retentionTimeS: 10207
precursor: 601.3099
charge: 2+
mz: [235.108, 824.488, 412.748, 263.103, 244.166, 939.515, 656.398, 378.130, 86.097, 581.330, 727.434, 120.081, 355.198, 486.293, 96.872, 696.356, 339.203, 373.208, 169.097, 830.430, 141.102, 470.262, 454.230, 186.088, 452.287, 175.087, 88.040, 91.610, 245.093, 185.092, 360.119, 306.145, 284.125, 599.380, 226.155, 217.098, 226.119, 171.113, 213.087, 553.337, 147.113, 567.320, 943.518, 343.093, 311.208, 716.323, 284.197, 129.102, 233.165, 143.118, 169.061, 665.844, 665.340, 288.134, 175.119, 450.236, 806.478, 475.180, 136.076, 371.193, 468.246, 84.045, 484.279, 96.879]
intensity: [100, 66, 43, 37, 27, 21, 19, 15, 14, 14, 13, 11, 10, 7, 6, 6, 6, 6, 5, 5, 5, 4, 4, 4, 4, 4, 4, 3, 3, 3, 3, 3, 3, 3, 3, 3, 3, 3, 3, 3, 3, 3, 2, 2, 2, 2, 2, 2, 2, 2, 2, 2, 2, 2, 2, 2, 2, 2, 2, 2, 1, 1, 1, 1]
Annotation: {"y1": 147.113, "y2": 244.166, "y3": 373.208, "y4": 486.293, "y5": 599.380, "y6": 656.398, "y7": 727.434, "y8": 824.488, "y8²⁺": 412.748, "y9": 939.515, "y9²⁺": 470.262, "b2": 263.103, "b3": 378.130, "b4": 475.180, "b7": 716.323, "y1-H2O": 129.102, "y2-H2O": 226.155, "y3-H2O": 355.198, "y8-H2O": 806.478, "b2-H2O": 245.093, "b3-H2O": 360.119, "a1": 88.040, "a2": 235.108, "int(PA-CO)": 141.102, "int(GL-CO)": 143.118, "int(PA)": 169.097, "int(GL)": 171.113, "int(DP-CO)": 185.092, "int(DP)": 213.087, "int(PAG)": 226.119, "int(DPA)": 284.125, "int(GLI)": 284.197, "int(PAGL)": 339.203, "int(PAGLI)": 452.287, "int(PAGLIE)": 581.330, "E-H2O immonium": 84.045, "L/I immonium": 86.097, "F immonium": 120.081}
Candidates, best first:
  DFDPAGLIEPK (confident)
Mods: none
Molecular formula: C55H84N12O18
Theoretical neutral mass: 1200.6027 Da
Intensity explained: 87%

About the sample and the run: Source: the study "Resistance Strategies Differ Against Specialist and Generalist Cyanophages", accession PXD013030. Sample conditions: organism: Synechococcus; treatment: cyanophage infection. The proteins underwent trypsin digestion. The peptide ions were fragmented by HCD; the mass spectrometer was Q Exactive.